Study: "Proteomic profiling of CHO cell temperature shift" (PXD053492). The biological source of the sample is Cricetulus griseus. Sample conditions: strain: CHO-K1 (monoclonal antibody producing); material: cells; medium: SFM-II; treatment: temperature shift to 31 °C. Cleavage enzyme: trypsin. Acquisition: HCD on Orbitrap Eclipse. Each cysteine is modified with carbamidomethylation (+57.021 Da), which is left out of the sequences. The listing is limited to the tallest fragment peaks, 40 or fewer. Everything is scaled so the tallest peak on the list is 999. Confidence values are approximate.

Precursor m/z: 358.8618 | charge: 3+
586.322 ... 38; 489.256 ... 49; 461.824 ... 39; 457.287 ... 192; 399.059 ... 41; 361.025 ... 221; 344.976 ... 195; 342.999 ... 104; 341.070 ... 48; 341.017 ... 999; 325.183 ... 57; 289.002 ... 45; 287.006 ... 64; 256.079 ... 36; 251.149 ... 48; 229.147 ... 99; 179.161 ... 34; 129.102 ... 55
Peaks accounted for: 457.29 y(4) | 229.15 y(4)^2 | 586.32 y(5) | 325.18 y(8)^3 | 489.26 b(4)
First choice: THLHEPGKR [85%]
Modifications: none
Chemical formula: C46H75N17O13
Theoretical neutral mass: 1073.5730 Da
Error: -8.8 ppm
Matched intensity: 18%
Bonds covered: 3 of 8
Observed mass: 1073.564 Da
Order not shown by the fragments: H2-H4, P6-R9